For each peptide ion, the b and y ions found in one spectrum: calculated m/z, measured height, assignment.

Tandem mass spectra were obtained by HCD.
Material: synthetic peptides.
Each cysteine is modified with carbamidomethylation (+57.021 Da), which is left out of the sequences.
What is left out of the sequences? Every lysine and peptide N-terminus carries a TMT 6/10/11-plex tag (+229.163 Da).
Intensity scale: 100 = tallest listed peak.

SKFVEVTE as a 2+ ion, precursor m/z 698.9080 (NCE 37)
148.060 5 y1
249.108 13 y2
317.202 3 b1
460.802 23 b4^2
525.323 100 b5^2
574.858 30 b6^2
625.381 11 b7^2
674.460 2 b2
821.529 4 b3
920.597 3 b4
1049.640 9 b5
1080.614 1 y7
1148.708 2 b6

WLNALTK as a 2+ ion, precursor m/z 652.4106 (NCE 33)
376.276 45 y1
388.247 27 y5^2
416.250 100 b1
477.323 53 y2
529.334 58 b2
590.407 38 y3
661.445 37 y4
714.414 36 b4
775.488 63 y5
827.498 28 b5
888.572 57 y6
928.545 13 b6

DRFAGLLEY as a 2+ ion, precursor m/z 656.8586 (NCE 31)
182.081 12 y1
311.124 4 y2
345.197 8 b1
360.206 3 b4^2
388.716 6 b5^2
424.208 2 y3
445.258 21 b6^2
501.298 5 b2
501.800 37 b7^2
566.322 100 b8^2
719.404 2 b4
776.425 4 b5
889.509 18 b6
968.520 6 y8
1002.593 14 b7
1131.636 7 b8

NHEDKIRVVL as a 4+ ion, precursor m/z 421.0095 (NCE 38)
132.102 12 y1
231.170 9 y2
241.140 22 b2^2
305.661 15 b3^2
344.213 100 b1
361.538 14 b5^3
363.174 16 b4^2
399.233 7 b6^3
446.608 5 y9^3
451.266 27 b7^3
478.845 24 y6^2
481.272 31 b2
484.289 5 b8^3
486.340 6 y4
536.358 44 y7^2
541.803 4 b5^2
598.345 6 b6^2
599.424 5 y5
600.879 37 y8^2
610.315 4 b3
669.409 2 y9^2
725.342 3 b4

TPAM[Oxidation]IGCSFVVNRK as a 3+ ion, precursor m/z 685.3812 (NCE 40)
266.692 2 y2^2
323.714 2 y3^2
331.218 100 b1
373.248 5 y4^2
376.276 51 y1
422.782 5 y5^2
496.316 8 y6^2
499.308 26 b3
532.377 5 y2
539.832 10 y7^2
619.847 7 y8^2
646.343 16 b4
648.358 20 y9^2
704.900 23 y10^2
745.488 12 y4
759.427 3 b5
778.418 2 y11^2
813.937 2 y12^2
816.449 10 b6
844.557 12 y5
862.463 8 y13^2
991.625 10 y6
1078.657 15 y7
1238.688 11 y8
1295.709 36 y9
1408.793 12 y10

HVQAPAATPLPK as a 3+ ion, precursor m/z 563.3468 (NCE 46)
233.652 1 b2^2
237.168 6 y2^2
297.682 31 b3^2
333.200 25 b4^2
367.229 43 b1
376.276 25 y1
381.727 6 b5^2
417.245 3 b6^2
466.298 33 b2
473.328 100 y2
586.413 6 y3
594.356 37 b3
665.393 33 b4
683.465 9 y4
762.446 1 b5
833.483 4 b6
904.520 2 b7

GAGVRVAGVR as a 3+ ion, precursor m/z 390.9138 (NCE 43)
175.119 100 y1
274.187 4 y2
287.192 13 b1
331.209 21 y3
335.714 22 b5^2
358.229 27 b2
402.246 46 y4
407.256 6 y8^2
415.250 89 b3
420.766 4 b7^2
442.775 4 y9^2
449.277 20 b8^2
501.314 33 y5
514.319 19 b4
813.505 3 y8
840.525 2 b7

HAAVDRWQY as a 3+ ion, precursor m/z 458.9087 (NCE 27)
182.081 36 y1
184.118 18 b1^2
219.637 64 b2^2
255.155 57 b3^2
304.690 6 b4^2
310.140 2 y2
362.203 7 b5^2
367.229 91 b1
433.711 2 y6^2
438.266 62 b2
440.254 39 b6^2
496.219 1 y3
509.303 72 b3
533.293 33 b7^2
597.323 100 b8^2
608.372 4 b4
652.320 12 y4
723.399 4 b5
767.347 72 y5
866.416 65 y6
937.453 19 y7
1008.490 3 y8

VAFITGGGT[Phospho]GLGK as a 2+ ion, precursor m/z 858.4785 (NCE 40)
329.239 86 b1
376.276 97 y1
400.276 78 b2
433.297 38 y2
546.381 13 y3
547.344 100 b3
603.403 45 y4
660.428 37 b4
761.476 20 b5
818.497 80 b6
875.519 17 b7
932.540 10 b8

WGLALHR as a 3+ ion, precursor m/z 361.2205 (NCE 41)
156.593 21 y2^2
175.119 100 y1
213.135 5 y3^2
312.178 47 y2
416.250 39 b1
425.262 19 y3
473.271 76 b2
496.299 15 y4
586.355 13 b3
657.392 2 b4

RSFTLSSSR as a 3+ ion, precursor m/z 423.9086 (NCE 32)
175.119 26 y1
193.639 12 b1^2
218.611 2 y4^2
237.155 8 b2^2
262.151 6 y2
275.153 1 y5^2
310.690 3 b3^2
349.183 19 y3
361.213 12 b4^2
417.755 13 b5^2
436.215 100 y4
461.271 21 b6^2
504.787 19 b7^2
548.303 15 b8^2
549.299 45 y5
620.372 1 b3
650.347 14 y6
721.419 3 b4
797.415 8 y7
834.503 2 b5
884.447 7 y8
921.536 1 b6

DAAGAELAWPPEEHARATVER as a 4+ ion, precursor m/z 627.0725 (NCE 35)
175.119 34 y1
304.162 2 y2
345.197 13 b1
403.230 1 y3
416.234 4 b2
432.221 4 y11^3
464.572 16 y12^3
470.260 8 y8^2
487.271 6 b3
504.278 2 y4
534.781 9 y9^2
544.293 18 b4
575.315 4 y5
599.302 5 y10^2
615.330 25 b5
647.829 40 y11^2
696.355 100 y12^2
697.352 36 y19^3
744.373 64 b6
789.395 16 y13^2
824.913 8 y14^2
857.457 16 b7
881.455 2 y15^2
928.494 25 b8

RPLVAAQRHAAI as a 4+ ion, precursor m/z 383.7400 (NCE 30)
132.102 19 y1
193.639 2 b1^2
203.139 8 y2
348.242 1 b4^2
374.575 19 b8^3
419.279 3 b6^2
420.261 100 b9^3
443.940 82 b10^3
467.619 61 b11^3
483.308 3 b7^2
561.359 17 b8^2
629.888 2 b9^2

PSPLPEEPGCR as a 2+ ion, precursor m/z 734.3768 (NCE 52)
175.119 67 y1
327.223 4 b1
374.158 1 y6^2
392.171 7 y3
414.255 72 b2
489.224 100 y4
511.308 5 b3
618.266 6 y5
624.392 26 b4
844.362 5 y7
850.487 3 b6
1054.499 2 y9